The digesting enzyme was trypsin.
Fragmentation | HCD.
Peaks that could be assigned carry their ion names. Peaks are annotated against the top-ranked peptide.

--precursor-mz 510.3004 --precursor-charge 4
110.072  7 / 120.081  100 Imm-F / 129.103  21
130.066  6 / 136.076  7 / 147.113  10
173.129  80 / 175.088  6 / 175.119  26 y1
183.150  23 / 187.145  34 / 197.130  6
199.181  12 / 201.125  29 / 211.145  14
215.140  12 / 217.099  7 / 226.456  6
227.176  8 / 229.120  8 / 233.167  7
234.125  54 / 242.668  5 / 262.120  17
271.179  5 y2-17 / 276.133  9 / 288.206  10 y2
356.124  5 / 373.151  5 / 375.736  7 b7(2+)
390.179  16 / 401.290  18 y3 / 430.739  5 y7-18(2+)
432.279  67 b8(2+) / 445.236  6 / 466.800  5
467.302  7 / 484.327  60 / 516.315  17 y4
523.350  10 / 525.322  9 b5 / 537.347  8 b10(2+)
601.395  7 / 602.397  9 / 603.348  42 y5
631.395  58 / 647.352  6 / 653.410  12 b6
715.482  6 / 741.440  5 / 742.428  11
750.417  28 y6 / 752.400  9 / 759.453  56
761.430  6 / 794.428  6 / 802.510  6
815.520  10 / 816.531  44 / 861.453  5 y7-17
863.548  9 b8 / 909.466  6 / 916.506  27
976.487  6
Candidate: RPASLKPLPLSQFSDLIR
Probability: 99%
Modified residues: none; Molecular formula: C93H156N26O25; Monoisotopic mass: 2037.1735 Da; Backbone bonds with an ion: 11 of 17; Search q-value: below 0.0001; Observed mass: 2037.172 Da; Order taken from the database: R1-L5, P9-L10, S11-Q12